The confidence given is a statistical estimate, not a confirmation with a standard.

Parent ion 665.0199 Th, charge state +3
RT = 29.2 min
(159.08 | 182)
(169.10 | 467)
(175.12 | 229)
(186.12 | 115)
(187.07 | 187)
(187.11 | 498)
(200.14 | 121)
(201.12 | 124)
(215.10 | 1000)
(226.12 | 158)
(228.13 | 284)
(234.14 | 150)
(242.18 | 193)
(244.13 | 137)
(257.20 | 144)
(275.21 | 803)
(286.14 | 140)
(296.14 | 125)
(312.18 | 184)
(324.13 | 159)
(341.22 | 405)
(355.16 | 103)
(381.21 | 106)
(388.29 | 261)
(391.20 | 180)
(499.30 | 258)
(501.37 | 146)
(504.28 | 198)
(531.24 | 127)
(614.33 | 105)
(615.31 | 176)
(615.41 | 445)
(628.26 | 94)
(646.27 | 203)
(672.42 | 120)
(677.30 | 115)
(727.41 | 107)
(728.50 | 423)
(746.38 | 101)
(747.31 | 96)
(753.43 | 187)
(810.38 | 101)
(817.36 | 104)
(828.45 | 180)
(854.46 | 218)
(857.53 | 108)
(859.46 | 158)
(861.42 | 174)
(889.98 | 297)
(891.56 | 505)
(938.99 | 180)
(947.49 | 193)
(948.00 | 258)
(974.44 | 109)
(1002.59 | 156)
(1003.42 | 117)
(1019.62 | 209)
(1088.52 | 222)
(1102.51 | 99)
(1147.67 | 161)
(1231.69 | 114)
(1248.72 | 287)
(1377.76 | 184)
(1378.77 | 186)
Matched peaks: 275.21 [y2] | 388.29 [y3] | 501.37 [y4] | 615.41 [y5] | 728.50 [y6] | 891.56 [y7] | 1019.62 [y8] | 1147.67 [y9] | 1248.72 [y10] | 1377.76 [y11] | 753.43 [y12++] | 854.46 [y14++] | 889.98 [y15++] | 947.49 [y16++] | 215.10 [b2] | 286.14 [b3] | 974.44 [b9] | 257.20 [y2-H2O] | 1002.59 [y8-NH3] | 1231.69 [y10-NH3] | 938.99 [y16-NH3++] | 355.16 [b4-H2O] | 187.11 [a2] | 159.08 [internal AS] | 187.07 [internal DA] | 200.14 [internal IN-CO] | 228.13 [internal IN] | 242.18 [internal IK] | 244.13 [internal DK] | 341.22 [internal INL] | 391.20 [internal YIN] | 504.28 [internal YINL] | 948.00 [y16++ isotope] | 1378.77 [y11 isotope]
ID: VDASDKETQQYINLIKK (0.99)
Elemental formula: C87H145N23O30
Monoisotopic mass: 1992.0528 Da
Mass error: -7.5 ppm
Backbone bonds with an ion: 14 of 16
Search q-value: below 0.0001
Source protein: DUF4252 domain-containing protein (Fjoh_0096, A5FNT4)
Taxon: Flavobacterium johnsoniae
Neutral mass: 1992.038 Da
Order not fixed by the main ion series: S4-D5

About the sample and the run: Species sampled: Flavobacterium johnsoniae UW101. Enzyme used for proteolysis: trypsin. The mass spectrometer used for acquisition was Orbitrap Fusion Lumos.